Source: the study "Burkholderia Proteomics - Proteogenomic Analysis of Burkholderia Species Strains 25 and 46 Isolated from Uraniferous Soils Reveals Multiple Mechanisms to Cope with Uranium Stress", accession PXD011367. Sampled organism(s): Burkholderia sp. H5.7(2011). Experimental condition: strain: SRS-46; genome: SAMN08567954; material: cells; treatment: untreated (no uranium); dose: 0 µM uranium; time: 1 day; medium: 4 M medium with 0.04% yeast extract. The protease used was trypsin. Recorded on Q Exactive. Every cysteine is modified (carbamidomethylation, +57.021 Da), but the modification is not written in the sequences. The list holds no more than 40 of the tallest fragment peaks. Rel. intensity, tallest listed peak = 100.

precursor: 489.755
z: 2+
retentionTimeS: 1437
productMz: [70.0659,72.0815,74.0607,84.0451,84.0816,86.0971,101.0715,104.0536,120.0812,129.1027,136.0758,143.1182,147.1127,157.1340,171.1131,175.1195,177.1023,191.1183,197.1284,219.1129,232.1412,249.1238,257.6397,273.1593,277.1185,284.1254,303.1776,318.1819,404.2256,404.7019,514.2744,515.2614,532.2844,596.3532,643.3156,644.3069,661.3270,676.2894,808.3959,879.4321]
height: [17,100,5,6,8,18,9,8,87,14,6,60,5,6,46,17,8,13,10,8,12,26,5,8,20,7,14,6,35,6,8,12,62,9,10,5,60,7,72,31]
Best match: VAFEQTAGR
Reliability: confident
Modified residues: none
Elemental formula: C42H67N13O14
Calculated monoisotopic mass: 977.4930 Da
Bonds covered: 8 of 8
Precursor neutral mass: 977.495 Da
Stretches of unproven order: none
Peak annotations: y1 = 175.1195, y2 = 232.1412, y3 = 303.1776, y4 = 404.2256, y5 = 532.2844, y6 = 661.3270, y7 = 808.3959, y7^2 = 404.7019, y8 = 879.4321, b2 = 171.1131, b3 = 318.1819, y5-H2O = 514.2744, y5-NH3 = 515.2614, y5-H2O^2 = 257.6397, y6-H2O = 643.3156, y6-NH3 = 644.3069, a2 = 143.1182, internal AF-CO = 191.1183, internal AF = 219.1129, internal FE-CO = 249.1238, internal FE = 277.1185, immonium V = 72.0815, immonium T = 74.0607, immonium E-H2O = 84.0451, immonium Q = 101.0715, immonium F = 120.0812